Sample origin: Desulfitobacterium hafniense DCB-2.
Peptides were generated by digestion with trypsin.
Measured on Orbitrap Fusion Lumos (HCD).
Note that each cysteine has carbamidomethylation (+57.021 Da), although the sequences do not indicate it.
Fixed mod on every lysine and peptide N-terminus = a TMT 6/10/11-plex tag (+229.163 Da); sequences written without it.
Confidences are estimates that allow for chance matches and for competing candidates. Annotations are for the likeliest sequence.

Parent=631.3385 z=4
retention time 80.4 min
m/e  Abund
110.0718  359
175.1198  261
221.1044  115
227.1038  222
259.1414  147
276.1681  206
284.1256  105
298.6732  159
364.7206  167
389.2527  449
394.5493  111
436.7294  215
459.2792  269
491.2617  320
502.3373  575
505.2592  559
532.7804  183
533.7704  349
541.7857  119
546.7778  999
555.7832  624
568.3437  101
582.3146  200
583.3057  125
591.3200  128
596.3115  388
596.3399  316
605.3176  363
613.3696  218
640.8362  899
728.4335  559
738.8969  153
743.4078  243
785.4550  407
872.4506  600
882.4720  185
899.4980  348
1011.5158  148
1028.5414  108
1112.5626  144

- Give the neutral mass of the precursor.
  Neutral mass: 2521.325 Da; formula: (m/z − 1.00728) × 4.

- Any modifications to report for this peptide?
  No, none to report.

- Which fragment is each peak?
    546.7778 b(8)-H2O²⁺
  640.8362 b(10)²⁺
  555.7832 b(8)²⁺
  872.4506 b(6)
  502.3373 y(4)
  505.2592 b(7)²⁺
  728.4335 y(6)
  389.2527 y(3)
  785.4550 y(7)
  596.3115 b(9)-H2O²⁺
  605.3176 b(9)²⁺
  110.0718 imm(H)
  899.4980 y(8)
  596.3399 b(4)
  459.2792 b(3)
  175.1198 y(1)
  743.4078 b(5)
  227.1038 int PE
  613.3696 y(5)-H2O
  436.7294 b(6)²⁺
  276.1681 y(2)
  882.4720 y(8)-NH3
  364.7206 y(6)²⁺
  298.6732 b(4)²⁺
  738.8969 b(12)-H2O²⁺
  1011.5158 y(9)-NH3
  259.1414 y(2)-NH3
  1112.5626 y(10)-NH3
  1028.5414 y(9)
  284.1256 int GPE
  568.3437 a(4)

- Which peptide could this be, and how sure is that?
  1. ASAHFEHTVAITENGPEILTR | very high

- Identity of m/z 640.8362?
  The peak at m/z 640.8362 comes from b(10)²⁺, that is, the first 10 residues (ASAHFEHTVA), charge 2+.